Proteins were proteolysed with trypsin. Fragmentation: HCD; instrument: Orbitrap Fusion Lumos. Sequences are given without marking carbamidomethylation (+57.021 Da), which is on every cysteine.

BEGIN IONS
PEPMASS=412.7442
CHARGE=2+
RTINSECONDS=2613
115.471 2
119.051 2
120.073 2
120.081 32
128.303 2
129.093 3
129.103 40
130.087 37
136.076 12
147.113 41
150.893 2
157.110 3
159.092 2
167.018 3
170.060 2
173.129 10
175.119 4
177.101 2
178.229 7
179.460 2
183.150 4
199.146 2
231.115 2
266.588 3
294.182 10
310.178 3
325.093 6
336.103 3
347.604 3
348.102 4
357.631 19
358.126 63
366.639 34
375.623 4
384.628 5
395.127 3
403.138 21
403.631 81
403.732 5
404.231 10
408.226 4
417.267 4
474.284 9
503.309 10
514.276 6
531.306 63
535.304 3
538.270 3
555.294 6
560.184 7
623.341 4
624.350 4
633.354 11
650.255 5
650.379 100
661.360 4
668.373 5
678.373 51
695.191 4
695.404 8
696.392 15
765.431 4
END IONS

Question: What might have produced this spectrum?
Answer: RIFGGFK
Chance of being right: 0.99
Close rivals: none

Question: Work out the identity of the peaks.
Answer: a6 at 650.38, b5 at 531.31, b6 at 678.37, y1 at 147.11, y1-H2O at 129.10, y1-NH3 at 130.09, F immonium at 120.08, prec-NH3^2+ at 404.23, a5 at 503.31, y2 at 294.18, b4 at 474.28, y5 at 555.29, b5-NH3 at 514.28, y6 at 668.37, b3 at 417.27, y4 at 408.23, y5-NH3 at 538.27

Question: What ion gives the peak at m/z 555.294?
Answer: m/z 555.294 = y5; the last 5 residues (FGGFK), charge 1+.

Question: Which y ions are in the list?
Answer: y1, y2, y4, y5 and y6.

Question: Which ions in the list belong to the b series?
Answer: b3, b4, b5 and b6.

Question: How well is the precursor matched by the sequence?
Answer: Calc. m/z 412.7425, error +4.1 ppm.